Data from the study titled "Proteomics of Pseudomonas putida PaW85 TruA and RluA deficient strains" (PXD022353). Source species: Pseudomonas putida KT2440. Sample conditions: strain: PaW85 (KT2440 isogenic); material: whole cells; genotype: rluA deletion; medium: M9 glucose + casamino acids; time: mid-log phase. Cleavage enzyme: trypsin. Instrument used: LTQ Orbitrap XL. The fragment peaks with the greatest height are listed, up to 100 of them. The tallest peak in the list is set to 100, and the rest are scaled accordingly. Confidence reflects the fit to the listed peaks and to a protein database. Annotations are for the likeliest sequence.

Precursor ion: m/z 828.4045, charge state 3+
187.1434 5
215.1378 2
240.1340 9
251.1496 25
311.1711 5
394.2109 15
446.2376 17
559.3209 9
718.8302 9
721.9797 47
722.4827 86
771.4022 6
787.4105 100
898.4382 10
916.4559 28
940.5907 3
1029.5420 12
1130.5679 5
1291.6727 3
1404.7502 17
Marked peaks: y4 = 446.2376, y5 +I = 559.3209, y7 +PM = 787.4105, y7(2+) = 394.2109, y8 +E = 916.4559, y9 +I = 1029.5420, y8-H2O = 898.4382, b14-H2O(2+) = 718.8302, TI-CO internal = 187.1434, TI internal = 215.1378
Peptide call: AGTGMELKEGMTFTIEPMINQGK (confidence 0.90)
Precursor mass error: +0.4 ppm | Share of listed intensity explained: 50% | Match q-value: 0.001 | Protein's organism: Pseudomonas putida | Neutral mass: 2482.192 Da